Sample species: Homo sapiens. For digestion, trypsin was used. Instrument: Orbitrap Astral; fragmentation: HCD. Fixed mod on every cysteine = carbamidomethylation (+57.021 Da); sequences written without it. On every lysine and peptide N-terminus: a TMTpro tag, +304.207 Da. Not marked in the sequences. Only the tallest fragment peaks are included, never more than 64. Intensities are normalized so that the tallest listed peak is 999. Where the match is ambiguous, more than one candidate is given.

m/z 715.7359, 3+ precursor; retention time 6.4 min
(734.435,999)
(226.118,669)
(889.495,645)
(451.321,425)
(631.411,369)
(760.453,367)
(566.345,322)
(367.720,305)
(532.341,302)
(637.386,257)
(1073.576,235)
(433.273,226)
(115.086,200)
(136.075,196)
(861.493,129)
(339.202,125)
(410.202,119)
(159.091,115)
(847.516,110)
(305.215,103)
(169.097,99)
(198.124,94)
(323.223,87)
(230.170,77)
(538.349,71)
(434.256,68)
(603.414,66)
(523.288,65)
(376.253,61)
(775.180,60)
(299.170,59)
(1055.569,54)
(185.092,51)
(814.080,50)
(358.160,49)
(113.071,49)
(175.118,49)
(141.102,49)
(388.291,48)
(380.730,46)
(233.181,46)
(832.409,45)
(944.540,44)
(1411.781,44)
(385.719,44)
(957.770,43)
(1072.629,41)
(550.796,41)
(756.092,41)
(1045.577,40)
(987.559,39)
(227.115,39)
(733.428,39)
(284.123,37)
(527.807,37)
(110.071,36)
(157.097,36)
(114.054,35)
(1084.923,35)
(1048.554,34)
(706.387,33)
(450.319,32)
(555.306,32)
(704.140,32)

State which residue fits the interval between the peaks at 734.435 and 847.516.
Delta = 113.081; match: leucine or isoleucine (L/I) (residue mass 113.084).

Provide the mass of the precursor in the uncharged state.
(m/z − 1.00728) × 3 = 2144.186 Da.

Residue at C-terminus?
K, that is, lysine.

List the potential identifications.
  QVVEEPSPQLPADK (99%)

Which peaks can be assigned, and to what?
int PA-CO at 141.102 | int PS-CO at 157.097 | int PA at 169.097 | int PS at 185.092 | int PQ-CO at 198.124 | int PQ at 226.118 | int PAD at 284.123 | tag ion at 305.215 | int PQL at 339.202 | int VEE at 358.160 | y4++ at 367.720 | int PSPQ at 410.202 | b1+ at 433.273 | y1+ at 451.321 | int PSPQL at 523.288 | y7-H2O++ at 527.807 | b2+ at 532.341 | y2+ at 566.345 | a3+ at 603.414 | b3+ at 631.411 | y3+ at 637.386 | y4+ at 734.435 | b4+ at 760.453 | y5+ at 847.516 | b5+ at 889.495 | a7+ at 1045.577 | b7-H2O+ at 1055.569 | y7+ at 1072.629 | b7+ at 1073.576 | b10+ at 1411.781

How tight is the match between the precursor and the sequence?
Error in ppm: -5.4 (calculated m/z 715.7398).